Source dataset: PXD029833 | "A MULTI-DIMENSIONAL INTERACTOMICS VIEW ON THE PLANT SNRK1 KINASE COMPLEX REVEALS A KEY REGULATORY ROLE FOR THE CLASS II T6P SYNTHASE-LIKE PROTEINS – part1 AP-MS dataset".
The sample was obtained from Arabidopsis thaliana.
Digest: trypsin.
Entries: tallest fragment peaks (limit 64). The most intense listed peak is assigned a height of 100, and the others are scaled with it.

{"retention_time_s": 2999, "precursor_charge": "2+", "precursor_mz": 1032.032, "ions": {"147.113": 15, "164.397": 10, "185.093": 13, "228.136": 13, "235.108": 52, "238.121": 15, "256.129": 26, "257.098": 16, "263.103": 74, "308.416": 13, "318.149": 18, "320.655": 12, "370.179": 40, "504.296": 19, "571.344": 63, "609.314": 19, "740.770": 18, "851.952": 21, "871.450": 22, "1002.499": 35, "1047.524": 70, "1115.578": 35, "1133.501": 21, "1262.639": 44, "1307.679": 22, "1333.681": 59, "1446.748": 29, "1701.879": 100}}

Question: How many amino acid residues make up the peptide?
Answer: 19 residues long.

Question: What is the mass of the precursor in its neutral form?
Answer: Evaluating 2 × (m/z − 1.00728) gives 2062.049 Da.

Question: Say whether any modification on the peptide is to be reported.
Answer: The answer is no.

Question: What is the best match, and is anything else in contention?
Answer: DFVPSALAFLMNGEPDIVK
Certainty: almost certain

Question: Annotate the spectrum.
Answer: 147.113 y_1, 185.093 internal-PS, 235.108 a_2, 256.129 internal-PSA, 263.103 b_2, 571.344 y_5, 871.450 y_8, 1002.499 y_9, 1115.578 y_10, 1262.639 y_11, 1333.681 y_12, 1446.748 y_13, 1701.879 y_16